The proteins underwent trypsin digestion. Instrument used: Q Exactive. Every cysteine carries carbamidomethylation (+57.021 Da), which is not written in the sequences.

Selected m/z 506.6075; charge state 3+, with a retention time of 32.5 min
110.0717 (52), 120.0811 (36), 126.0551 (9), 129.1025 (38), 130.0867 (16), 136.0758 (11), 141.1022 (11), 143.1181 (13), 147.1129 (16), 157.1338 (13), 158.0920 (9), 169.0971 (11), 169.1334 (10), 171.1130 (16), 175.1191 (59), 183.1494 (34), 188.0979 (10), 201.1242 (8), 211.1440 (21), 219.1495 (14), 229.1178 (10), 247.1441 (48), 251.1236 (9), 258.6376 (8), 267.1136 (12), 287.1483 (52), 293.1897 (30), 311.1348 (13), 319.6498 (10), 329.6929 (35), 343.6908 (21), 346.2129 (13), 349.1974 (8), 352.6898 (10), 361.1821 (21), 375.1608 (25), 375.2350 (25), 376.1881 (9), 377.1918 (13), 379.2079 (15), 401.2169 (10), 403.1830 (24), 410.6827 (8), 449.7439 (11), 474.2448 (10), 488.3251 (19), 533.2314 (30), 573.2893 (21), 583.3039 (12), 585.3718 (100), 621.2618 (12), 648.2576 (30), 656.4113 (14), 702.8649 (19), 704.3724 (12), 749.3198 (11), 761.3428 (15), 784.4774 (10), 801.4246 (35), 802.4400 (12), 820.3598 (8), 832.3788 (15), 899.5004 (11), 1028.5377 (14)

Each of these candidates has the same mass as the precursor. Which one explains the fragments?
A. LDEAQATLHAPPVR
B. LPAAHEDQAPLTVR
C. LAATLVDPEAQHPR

B.

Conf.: very high
Ion assignments: Imm-H = 110.07, y1-17 = 158.09, y1 = 175.12, a2 = 183.15, b2 = 211.14, y5^2 = 293.19, y3 = 375.24, int PAAH = 377.19, y10^2 = 583.30, y5 = 585.37, int PAAHED = 621.26, y6 = 656.41, y13^2 = 702.86, y8 = 899.50, y9 = 1028.54